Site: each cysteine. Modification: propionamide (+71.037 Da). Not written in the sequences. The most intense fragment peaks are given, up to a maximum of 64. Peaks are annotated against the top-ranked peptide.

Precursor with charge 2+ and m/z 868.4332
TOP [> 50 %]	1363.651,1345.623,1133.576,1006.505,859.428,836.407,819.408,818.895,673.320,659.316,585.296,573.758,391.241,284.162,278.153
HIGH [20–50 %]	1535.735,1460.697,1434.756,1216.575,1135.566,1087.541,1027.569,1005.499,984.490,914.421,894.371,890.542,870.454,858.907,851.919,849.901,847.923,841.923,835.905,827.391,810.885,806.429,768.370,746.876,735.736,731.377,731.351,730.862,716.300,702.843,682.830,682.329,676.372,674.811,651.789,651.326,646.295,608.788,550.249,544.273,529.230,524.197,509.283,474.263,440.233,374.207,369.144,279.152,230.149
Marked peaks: b12(2+) = 673.320, b12 = 1345.623, b3-H2O = 284.162, y2 = 278.153, prec-H2O(2+) = 859.428, y11 = 1363.651, y3 = 391.241, b6-H2O = 585.296, y9 = 1133.576, y14(2+) = 818.895, y13(2+) = 768.370, b11 = 1216.575, b7 = 731.351, y13 = 1535.735, b9-NH3 = 914.421, y8 = 1005.499, b5 = 474.263, b10(2+) = 544.273, b10 = 1087.541, b11(2+) = 608.788, y3-NH3 = 374.207, y11(2+) = 682.329
Candidate peptides:
- VTTATEQAEREEIMK, 0.99
Modifications: none
Molecular formula: C71H122N20O28S
Calculated monoisotopic mass: 1734.8458 Da
Precursor mass error: +3.5 ppm
Cleavages seen: 10 of 14
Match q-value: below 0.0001
Protein match: Protein numb homolog (NUMB, P49757)
Protein positions: 197-211
Taxon: Homo sapiens

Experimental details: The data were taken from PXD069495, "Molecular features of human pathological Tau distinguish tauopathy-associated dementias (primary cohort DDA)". The sample was prepared from Homo sapiens. Recorded for this sample: material: cerebral cortex; clinical group: Alzheimer disease; extract: sarkosyl-insoluble fraction. The enzyme used for digestion was trypsin. Recorded on timsTOF Pro.